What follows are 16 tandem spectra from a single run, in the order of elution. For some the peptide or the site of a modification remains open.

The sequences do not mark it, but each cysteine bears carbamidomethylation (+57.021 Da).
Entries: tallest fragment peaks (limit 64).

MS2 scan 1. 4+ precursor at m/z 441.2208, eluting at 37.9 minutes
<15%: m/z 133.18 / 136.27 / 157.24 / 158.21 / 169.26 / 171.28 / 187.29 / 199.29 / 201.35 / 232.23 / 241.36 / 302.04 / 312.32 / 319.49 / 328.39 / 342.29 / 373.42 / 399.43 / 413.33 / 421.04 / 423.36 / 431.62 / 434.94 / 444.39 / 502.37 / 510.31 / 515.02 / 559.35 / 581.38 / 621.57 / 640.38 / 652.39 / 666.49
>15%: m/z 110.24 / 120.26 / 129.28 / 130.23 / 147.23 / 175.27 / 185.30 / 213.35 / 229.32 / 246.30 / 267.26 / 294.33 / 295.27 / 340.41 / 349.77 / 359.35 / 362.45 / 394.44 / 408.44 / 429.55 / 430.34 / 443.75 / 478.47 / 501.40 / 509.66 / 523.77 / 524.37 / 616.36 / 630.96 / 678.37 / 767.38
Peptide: RPTAHDHACVDAALAR at M+1
Reliability: confident, 99%
Competing matches: none in contention
Peak identities: 175.27: y1 +R | 246.30: y2 +A | 359.35: y3 +L | 430.34: y4 +A | 501.40: y5 +A | 616.36: y6 +D | 678.37: b6 | 408.44: b7++ +H | 443.75: b8++ +A | 523.77: b9++ +C | 630.96: b11++ +VD | 666.49: b12++ +A | 342.29: y3-NH3 | 413.33: y4-NH3 | 169.26: b3-H2O++ | 434.94: b8-H2O++ | 515.02: b9-H2O++ | 129.28: a1 | 110.24: imm H | 502.37: y5 13C

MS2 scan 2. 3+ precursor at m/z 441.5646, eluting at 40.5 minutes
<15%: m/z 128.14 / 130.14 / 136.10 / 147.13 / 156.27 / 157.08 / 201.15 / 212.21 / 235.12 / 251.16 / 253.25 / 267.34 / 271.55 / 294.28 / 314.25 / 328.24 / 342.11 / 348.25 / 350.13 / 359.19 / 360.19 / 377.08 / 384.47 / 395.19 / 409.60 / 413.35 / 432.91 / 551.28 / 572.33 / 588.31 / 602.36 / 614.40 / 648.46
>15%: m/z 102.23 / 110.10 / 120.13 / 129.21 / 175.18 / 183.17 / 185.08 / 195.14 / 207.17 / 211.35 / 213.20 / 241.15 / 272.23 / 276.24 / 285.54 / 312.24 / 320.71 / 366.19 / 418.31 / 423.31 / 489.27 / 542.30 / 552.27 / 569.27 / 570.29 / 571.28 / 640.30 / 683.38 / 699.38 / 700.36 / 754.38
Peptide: (+42.01)-LREEIAEQHR
Reliability: tentative, 40%
Competing matches: none in contention
Peak identities: 175.18: y1 +R | 569.27: y4 +EQH | 640.30: y5 +A | 320.71: y5++ | 570.29: b4 | 683.38: b5 +I | 342.11: b5++ | 754.38: b6 +A | 551.28: y4-H2O | 128.14: a1 | 542.30: a4 | 312.24: b2 or y2 | 552.27: b4-H2O or y4-NH3 | 110.10: imm H | 571.28: b4 13C

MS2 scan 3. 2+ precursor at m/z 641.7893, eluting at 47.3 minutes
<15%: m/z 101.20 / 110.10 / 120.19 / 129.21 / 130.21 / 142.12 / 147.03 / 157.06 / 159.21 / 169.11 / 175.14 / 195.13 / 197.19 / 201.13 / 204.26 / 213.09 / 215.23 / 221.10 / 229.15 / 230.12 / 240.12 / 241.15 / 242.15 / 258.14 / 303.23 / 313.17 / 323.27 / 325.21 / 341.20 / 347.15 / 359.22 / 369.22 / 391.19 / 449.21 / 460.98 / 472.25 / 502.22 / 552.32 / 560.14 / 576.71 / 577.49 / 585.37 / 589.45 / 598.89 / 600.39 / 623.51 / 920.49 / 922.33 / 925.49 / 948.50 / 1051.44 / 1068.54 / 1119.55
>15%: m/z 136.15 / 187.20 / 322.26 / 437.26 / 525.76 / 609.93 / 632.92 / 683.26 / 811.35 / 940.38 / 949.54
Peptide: LTQEQMDN(+0.98)FR
Reliability: confident, 98%
Competing matches: none in contention
Peak identities: 175.14: y1 +R | 322.26: y2 +F | 437.26: y3 +N(+0.98) | 552.32: y4 +D | 683.26: y5 +M | 811.35: y6 +Q | 940.38: y7 +E | 1068.54: y8 +Q | 585.37: y9++ +T | 215.23: b2 +LT | 472.25: b4 +QE | 600.39: b5 +Q | 157.06: y1-H2O | 922.33: y7-H2O | 1051.44: y8-NH3 | 525.76: y8-H2O++ | 197.19: b2-H2O | 325.21: b3-H2O | 187.20: a2 | 632.92: precursor-H2O++ | 120.19: imm F

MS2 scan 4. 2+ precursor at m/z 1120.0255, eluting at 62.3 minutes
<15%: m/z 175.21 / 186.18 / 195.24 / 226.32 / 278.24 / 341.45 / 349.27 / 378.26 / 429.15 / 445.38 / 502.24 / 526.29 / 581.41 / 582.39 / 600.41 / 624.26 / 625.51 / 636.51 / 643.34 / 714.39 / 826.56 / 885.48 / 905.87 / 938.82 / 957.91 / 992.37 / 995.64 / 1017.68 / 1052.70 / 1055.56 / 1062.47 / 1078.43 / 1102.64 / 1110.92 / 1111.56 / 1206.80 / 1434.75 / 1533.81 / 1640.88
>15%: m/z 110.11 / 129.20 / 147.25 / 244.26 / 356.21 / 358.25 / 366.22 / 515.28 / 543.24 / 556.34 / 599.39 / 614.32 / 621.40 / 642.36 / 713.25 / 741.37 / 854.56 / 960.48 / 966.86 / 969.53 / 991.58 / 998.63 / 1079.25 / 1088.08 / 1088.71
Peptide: GQYGHVVIDM(+15.99)YPLEPGSNPK and a sodium ion in place of a proton (+21.982 Da), position not fixed by the fragments
Reliability: fairly confident, 90%
Competing matches: none in contention
Peak identities: 147.25: y1 +K | 244.26: y2 +P | 358.25: y3 +N | 445.38: y4 +S | 502.24: y5 +G | 599.39: y6 +P | 960.48: y9 +PLE(+21.98) | 186.18: b2 +GQ | 349.27: b3 +Y | 543.24: b5 +GH | 642.36: b6 +V | 741.37: b7 +V | 854.56: b8 +I | 969.53: b9 +D | 1640.88: b14 | 998.63: b18++ | 129.20: y1-H2O | 581.41: y6-H2O | 582.39: y6-NH3 | 526.29: b5-NH3 | 624.26: b6-H2O | 625.51: b6-NH3 | 378.26: a4 | 515.28: a5 | 614.32: a6 | 826.56: a8 | 1110.92: precursor-H2O++ | 110.11: imm H | 600.41: y6 13C | 643.34: b6 13C

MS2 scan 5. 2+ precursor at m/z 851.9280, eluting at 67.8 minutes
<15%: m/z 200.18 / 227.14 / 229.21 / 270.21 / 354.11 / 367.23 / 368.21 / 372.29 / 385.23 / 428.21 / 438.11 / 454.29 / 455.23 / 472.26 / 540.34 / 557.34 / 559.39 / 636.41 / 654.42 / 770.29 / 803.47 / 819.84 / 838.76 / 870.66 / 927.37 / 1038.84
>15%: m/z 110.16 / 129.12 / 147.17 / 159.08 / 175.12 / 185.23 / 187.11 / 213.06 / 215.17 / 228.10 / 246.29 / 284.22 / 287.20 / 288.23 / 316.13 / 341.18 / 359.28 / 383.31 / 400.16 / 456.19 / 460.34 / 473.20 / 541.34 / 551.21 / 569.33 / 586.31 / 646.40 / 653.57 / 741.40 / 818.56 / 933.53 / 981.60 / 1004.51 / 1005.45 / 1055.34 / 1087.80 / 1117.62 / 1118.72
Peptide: DAN(+0.98)GNLLADGDSVTIVK
Reliability: fairly confident, 95%
Competing matches: none in contention
Peak identities: 147.17: y1 +K | 246.29: y2 +V | 359.28: y3 +I | 460.34: y4 +T | 559.39: y5 +V | 646.40: y6 +S | 818.56: y8 +GD | 933.53: y9 +D | 1004.51: y10 +A | 1117.62: y11 +L | 187.11: b2 +DA | 473.20: b5 +N(+0.98)GN | 586.31: b6 +L | 770.29: b8 +LA | 129.12: y1-H2O | 284.22: b3-H2O | 341.18: b4-H2O | 456.19: b5-NH3 | 569.33: b6-NH3 | 159.08: a2 | 1005.45: y10 13C | 1118.72: y11 13C

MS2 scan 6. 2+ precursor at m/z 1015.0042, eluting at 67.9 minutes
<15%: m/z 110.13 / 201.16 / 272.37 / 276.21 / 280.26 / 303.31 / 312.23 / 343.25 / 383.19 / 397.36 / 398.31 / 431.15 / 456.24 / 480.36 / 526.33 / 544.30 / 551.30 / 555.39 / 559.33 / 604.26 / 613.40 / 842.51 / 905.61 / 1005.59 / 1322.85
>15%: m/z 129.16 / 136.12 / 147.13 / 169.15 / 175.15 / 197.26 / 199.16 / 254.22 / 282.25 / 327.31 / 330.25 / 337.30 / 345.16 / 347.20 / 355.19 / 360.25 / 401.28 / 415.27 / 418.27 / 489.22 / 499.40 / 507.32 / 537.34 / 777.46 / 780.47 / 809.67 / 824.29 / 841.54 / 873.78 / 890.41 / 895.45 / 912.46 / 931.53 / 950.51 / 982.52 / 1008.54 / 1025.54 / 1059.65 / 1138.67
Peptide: AFQACQALLIAPNERPDN at M+1
Reliability: confident, 99%
Competing matches: none in contention
Peak identities: 345.16: y3 +PDN | 912.46: y8 | 1025.54: y9 +I | 1138.67: y10 +L | 1322.85: y12 +AL | 905.61: y16++ | 347.20: b3 +AFQ | 418.27: b4 +A | 777.46: b7 +CQA | 890.41: b8 +L | 895.45: y8-NH3 | 1008.54: y9-NH3 | 201.16: b2-H2O | 330.25: b3-NH3 | 401.28: b4-NH3 | 841.54: y7 or y15++ | 1005.59: precursor-H2O++

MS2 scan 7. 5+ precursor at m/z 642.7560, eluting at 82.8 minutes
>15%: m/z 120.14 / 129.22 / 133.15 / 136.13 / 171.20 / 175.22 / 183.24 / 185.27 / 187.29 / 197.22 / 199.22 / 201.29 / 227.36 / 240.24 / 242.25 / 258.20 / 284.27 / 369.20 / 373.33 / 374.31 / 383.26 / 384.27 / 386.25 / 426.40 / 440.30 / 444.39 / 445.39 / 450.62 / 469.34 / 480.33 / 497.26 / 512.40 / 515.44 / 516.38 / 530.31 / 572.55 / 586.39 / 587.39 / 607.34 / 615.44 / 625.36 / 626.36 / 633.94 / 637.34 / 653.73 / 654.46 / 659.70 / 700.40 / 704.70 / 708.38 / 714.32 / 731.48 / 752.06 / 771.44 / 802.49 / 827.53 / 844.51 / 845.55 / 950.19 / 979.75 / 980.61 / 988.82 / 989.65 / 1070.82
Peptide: KLPADM(+15.99)VIIASHRPDITTYLLGSNAAAVVR at M+1
Reliability: fairly confident, 90%
Competing matches: none in contention
Peak identities: 175.22: y1 +R | 373.33: y3 +VV | 187.29: y3++ | 444.39: y4 +A | 515.44: y5 +A | 586.39: y6 +A | 700.40: y7 +N | 844.51: y9 +GS | 242.25: b2 +KL | 771.44: b7 | 386.25: b7++ | 988.82: b18++ | 659.70: b18+++ | 426.40: y4-H2O | 827.53: y9-NH3 | 654.46: b6-H2O | 980.61: b9-NH3 | 979.75: b18-H2O++ or b9-H2O | 136.13: imm Y | 516.38: y5 13C | 587.39: y6 13C

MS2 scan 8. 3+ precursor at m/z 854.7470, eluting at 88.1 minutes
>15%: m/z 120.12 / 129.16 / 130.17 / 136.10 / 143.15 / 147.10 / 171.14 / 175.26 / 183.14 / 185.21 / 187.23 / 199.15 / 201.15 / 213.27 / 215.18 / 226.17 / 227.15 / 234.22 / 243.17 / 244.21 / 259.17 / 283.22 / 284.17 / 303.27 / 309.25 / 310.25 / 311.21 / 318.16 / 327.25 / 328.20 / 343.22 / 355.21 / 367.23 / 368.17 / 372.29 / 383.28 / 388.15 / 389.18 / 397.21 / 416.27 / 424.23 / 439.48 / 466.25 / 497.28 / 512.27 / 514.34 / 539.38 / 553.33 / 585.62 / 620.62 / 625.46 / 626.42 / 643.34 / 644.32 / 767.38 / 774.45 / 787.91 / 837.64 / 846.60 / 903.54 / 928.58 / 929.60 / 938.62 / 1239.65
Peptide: GLIE(+14.02)EMASAYEDPKEVIEFYSK
Reliability: doubtful, 20%
Competing matches: GLIEE(+14.02)MASAYEDPKEVIEFYSK - doubtful, 20%
The fragments leave the site open.
Peak identities (top candidate): 147.10: y1 +K | 234.22: y2 +S | 397.21: y3 +Y | 1239.65: y10 | 938.62: y16++ | 171.14: b2 +GL | 284.17: b3 +I | 143.15: a2 | 120.12: imm F | 136.10: imm Y

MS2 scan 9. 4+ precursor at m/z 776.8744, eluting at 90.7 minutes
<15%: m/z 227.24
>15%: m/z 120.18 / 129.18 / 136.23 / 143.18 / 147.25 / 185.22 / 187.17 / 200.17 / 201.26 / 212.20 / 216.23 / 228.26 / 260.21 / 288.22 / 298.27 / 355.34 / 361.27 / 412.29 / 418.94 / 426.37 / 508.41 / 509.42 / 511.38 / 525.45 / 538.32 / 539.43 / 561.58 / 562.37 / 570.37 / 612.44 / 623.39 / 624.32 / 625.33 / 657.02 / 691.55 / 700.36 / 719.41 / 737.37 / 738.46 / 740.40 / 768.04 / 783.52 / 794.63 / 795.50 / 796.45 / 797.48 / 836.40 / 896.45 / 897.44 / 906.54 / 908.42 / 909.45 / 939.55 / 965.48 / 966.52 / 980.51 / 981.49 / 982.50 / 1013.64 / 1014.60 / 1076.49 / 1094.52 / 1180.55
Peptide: unassigned

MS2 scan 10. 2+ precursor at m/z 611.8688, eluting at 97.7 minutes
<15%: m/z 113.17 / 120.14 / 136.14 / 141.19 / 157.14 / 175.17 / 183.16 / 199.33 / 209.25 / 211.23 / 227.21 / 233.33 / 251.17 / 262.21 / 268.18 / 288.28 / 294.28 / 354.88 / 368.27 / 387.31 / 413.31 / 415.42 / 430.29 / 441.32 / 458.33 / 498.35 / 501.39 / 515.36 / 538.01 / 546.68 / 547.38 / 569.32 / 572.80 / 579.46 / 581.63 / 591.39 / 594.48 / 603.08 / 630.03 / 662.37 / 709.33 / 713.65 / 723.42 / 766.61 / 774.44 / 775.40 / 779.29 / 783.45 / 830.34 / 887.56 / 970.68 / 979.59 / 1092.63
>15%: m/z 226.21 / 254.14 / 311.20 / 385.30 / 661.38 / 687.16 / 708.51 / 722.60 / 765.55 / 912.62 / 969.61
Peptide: (+26.02)-NLGFGPLLPLR
Reliability: fairly confident, 85%
Competing matches: none in contention
Peak identities: 175.17: y1 +R | 288.28: y2 +L | 385.30: y3 +P | 498.35: y4 +L | 708.51: y6 +PL | 354.88: y6++ | 765.55: y7 +G | 912.62: y8 +F | 969.61: y9 +G | 141.19: b1 +(+26.02)-N | 254.14: b2 +L | 311.20: b3 +G | 458.33: b4 +F | 515.36: b5 +G | 157.14: y1-H2O | 368.27: y3-NH3 | 594.48: y5-NH3 | 294.28: b3-NH3 | 441.32: b4-NH3 | 113.17: a1 | 226.21: a2 | 430.29: a4 | 603.08: precursor-H2O++ | 120.14: imm F | 709.33: y6 13C | 766.61: y7 13C | 970.68: y9 13C

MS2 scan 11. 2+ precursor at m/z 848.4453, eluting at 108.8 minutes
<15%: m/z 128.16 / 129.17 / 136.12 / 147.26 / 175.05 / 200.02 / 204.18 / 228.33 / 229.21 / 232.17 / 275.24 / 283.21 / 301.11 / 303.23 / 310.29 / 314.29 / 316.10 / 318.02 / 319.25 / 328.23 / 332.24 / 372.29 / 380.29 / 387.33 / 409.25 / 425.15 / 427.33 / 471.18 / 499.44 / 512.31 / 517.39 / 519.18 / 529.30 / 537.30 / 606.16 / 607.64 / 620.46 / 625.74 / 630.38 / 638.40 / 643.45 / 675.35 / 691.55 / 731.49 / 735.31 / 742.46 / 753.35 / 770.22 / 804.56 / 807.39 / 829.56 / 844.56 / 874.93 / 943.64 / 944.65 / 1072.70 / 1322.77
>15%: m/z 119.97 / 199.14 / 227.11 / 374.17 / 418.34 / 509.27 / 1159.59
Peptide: (+26.02)-AEFYSEVLTLVVDGK
Reliability: leaning, 70%
Competing matches: (+26.02)-AEFYSEVLTIVVDGK - doubtful, 20%
The I/L forms fit the peaks equally well.
Peak identities (top candidate): 147.26: y1 +K | 204.18: y2 +G | 319.25: y3 +D | 418.34: y4 +V | 517.39: y5 +V | 630.38: y6 +L | 731.49: y7 +T | 844.56: y8 +L | 943.64: y9 +V | 1072.70: y10 +E | 1159.59: y11 +S | 1322.77: y12 +Y | 227.11: b2 +(+26.02)-AE | 374.17: b3 +F | 537.30: b4 +Y | 753.35: b6 +SE | 301.11: y3-H2O | 519.18: b4-H2O | 606.16: b5-H2O | 735.31: b6-H2O | 199.14: a2 | 509.27: a4 | 119.97: imm F | 136.12: imm Y | 944.65: y9 13C

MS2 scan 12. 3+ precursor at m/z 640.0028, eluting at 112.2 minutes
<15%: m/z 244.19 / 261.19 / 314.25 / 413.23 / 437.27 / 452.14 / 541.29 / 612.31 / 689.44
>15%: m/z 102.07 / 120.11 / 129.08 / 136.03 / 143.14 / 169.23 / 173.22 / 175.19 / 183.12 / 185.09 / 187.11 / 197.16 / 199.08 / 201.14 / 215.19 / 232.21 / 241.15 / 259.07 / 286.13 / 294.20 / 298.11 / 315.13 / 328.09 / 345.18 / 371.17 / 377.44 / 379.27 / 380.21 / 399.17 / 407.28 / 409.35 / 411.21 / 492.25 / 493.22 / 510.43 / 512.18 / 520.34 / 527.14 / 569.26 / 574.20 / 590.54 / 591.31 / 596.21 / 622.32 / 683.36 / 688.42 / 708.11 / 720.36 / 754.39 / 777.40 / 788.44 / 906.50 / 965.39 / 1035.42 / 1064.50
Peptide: (+26.02)-LGPLLYAEEEGEVFLGR
Reliability: fairly confident, 90%
Competing matches: none in contention
Peak identities: 175.19: y1 +R | 232.21: y2 +G | 345.18: y3 +L | 173.22: y3++ | 492.25: y4 +F | 591.31: y5 +V | 720.36: y6 +E | 777.40: y7 +G | 906.50: y8 +E | 1035.42: y9 +E | 197.16: b2 +(+26.02)-LG | 294.20: b3 +P | 407.28: b4 +L | 520.34: b5 +L | 683.36: b6 +Y | 754.39: b7 +A | 379.27: a4 | 120.11: imm F | 136.03: imm Y | 493.22: y4 13C

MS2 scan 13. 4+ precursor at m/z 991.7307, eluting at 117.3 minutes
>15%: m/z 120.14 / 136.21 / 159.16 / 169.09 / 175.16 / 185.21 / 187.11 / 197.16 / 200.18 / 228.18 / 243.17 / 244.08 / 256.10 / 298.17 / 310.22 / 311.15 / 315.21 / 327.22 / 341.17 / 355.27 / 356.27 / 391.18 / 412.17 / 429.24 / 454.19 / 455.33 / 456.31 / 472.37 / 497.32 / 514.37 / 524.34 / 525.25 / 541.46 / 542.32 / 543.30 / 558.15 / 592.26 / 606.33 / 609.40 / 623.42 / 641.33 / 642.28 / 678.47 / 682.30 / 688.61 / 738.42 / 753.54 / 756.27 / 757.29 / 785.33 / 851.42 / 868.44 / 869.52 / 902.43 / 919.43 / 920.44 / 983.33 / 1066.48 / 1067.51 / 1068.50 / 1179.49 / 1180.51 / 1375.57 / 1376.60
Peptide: SVQNIVNINESNLQQTLEQSM(+15.99)TTPVLFYFW(+31.99)SER
Reliability: tentative, 40%
Competing matches: none in contention
Peak identities: 175.16: y1 +R | 391.18: y3 +SE | 609.40: y4 +W(+31.99) | 756.27: y5 +F | 919.43: y6 +Y | 1066.48: y7 +F | 1179.49: y8 +L | 1375.57: y10 +PV | 688.61: y10++ | 187.11: b2 +SV | 315.21: b3 +Q | 429.24: b4 +N | 542.32: b5 +I | 641.33: b6 +V | 868.44: b8 +NI | 592.26: y4-NH3 | 902.43: y6-NH3 | 169.09: b2-H2O | 298.17: b3-NH3 | 412.17: b4-NH3 | 524.34: b5-H2O | 525.25: b5-NH3 | 623.42: b6-H2O | 159.16: a2 | 738.42: b7-NH3 or y5-H2O | 120.14: imm F | 136.21: imm Y | 543.30: b5 13C | 642.28: b6 13C | 757.29: y5 13C | 920.44: y6 13C | 1067.51: y7 13C | 1180.51: y8 13C

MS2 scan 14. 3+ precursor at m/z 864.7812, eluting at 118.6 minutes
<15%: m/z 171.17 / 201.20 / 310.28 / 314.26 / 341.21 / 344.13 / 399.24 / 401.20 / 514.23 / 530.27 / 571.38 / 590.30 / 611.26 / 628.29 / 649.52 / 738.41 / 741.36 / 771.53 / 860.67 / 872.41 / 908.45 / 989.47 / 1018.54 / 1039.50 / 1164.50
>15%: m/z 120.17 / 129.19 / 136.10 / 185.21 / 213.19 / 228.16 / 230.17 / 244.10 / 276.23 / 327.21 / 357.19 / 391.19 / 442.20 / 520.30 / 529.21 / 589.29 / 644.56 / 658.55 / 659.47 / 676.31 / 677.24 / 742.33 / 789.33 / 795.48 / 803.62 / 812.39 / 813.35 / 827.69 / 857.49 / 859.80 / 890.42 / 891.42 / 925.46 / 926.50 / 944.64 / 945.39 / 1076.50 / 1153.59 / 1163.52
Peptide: LGVENDIALLN(+0.98)YLSSVTLSPTDKE
Reliability: tentative, 60%
Competing matches: LGVEN(+0.98)DIALLNYLSSVTLSPTDKE - doubtful, 25%
The fragments leave the site open.
Peak identities (top candidate): 276.23: y2 +KE | 391.19: y3 +D | 589.29: y5 +PT | 676.31: y6 +S | 789.33: y7 +L | 890.42: y8 +T | 989.47: y9 +V | 1076.50: y10 +S | 1163.52: y11 +S | 926.50: y17++ | 171.17: b2 +LG | 399.24: b4 +VE | 628.29: b6 +ND | 741.36: b7 +I | 812.39: b8 +A | 925.46: b9 +L | 1153.59: b11 +LN(+0.98) | 658.55: b12++ +Y | 872.41: y8-H2O | 611.26: b6-NH3 | 908.45: b9-NH3 | 136.10: imm Y | 590.30: y5 13C | 677.24: y6 13C | 891.42: y8 13C | 1164.50: y11 13C

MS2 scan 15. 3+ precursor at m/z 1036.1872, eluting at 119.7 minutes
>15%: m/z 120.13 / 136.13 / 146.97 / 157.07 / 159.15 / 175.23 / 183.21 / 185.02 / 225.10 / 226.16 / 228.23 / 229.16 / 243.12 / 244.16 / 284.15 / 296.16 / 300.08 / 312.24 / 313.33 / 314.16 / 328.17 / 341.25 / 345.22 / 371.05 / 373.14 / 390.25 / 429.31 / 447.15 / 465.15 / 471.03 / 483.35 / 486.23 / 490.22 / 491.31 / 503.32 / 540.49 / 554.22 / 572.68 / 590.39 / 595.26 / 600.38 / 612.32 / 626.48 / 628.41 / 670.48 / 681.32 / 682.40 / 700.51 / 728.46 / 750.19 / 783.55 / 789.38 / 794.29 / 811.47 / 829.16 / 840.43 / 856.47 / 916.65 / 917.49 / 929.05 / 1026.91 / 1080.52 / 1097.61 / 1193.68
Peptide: ELGS(-18.01)NEPFQLLETTPQFIYQAQSGLTGR
Reliability: leaning, 70%
Competing matches: ELGSNE(-18.01)PFQLLETTPQFIYQAQSGLTGR - doubtful, 5%; E(-18.01)LGSNEPFQLLETTPQFIYQAQSGLTGR - doubtful, 5%
The fragments leave the site open.
Peak identities (top candidate): 175.23: y1 +R | 503.32: y5 | 590.39: y6 +S | 789.38: y8 +AQ | 917.49: y9 +Q | 1080.52: y10 +Y | 1193.68: y11 +I | 783.55: y14++ +PQF | 243.12: b2 +EL | 300.08: b3 +G | 483.35: b5 +S(-18.01)N | 612.32: b6 +E | 856.47: b8 +PF | 1097.61: b10 +QL | 157.07: y1-H2O | 429.31: y4-NH3 | 225.10: b2-H2O | 465.15: b5-H2O | 595.26: b6-NH3 | 341.25: a4 | 681.32: a7 | 120.13: imm F | 136.13: imm Y

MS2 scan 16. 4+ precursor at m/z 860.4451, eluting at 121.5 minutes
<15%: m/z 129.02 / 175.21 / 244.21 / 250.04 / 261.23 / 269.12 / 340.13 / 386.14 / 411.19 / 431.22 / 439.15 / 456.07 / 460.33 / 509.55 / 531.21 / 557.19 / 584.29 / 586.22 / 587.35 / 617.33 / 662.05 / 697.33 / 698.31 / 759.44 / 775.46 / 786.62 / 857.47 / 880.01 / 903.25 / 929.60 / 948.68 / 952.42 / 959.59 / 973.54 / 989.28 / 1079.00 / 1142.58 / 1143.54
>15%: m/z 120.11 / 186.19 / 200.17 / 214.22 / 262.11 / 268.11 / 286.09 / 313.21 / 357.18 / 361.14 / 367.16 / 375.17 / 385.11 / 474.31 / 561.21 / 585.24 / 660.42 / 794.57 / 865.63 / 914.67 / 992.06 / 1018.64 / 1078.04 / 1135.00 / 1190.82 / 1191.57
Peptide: (+43.01)-ENVAQLFNVLLGDSHGLNIETLDKDVALDSR
Reliability: leaning, 65%
Competing matches: none in contention
Peak identities: 175.21: y1 +R | 262.11: y2 +S | 561.21: y5 +ALD | 660.42: y6 +V | 775.46: y7 +D | 1018.64: y9 +DK | 880.01: y16++ | 948.68: y17++ +H | 992.06: y18++ +S | 1078.04: y20++ +GD | 1135.00: y21++ +L | 865.63: y24+++ +NVL | 914.67: y25+++ +F | 952.42: y26+++ +L | 585.24: b5 | 959.59: b8 +LFN | 244.21: y2-H2O | 439.15: b4-H2O | 120.11: imm F | 586.22: b5 13C

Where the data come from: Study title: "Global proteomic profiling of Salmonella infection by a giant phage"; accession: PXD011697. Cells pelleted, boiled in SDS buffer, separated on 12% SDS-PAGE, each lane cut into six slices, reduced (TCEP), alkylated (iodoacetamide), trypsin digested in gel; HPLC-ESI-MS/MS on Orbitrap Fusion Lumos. Sample details: organism: Salmonella enterica serovar Typhimurium; material: cells; medium: M9CA medium with glucose. Digestion was done with trypsin. Source instrument: Orbitrap Fusion Lumos. Fragment m/z values are accurate only to about 0.5.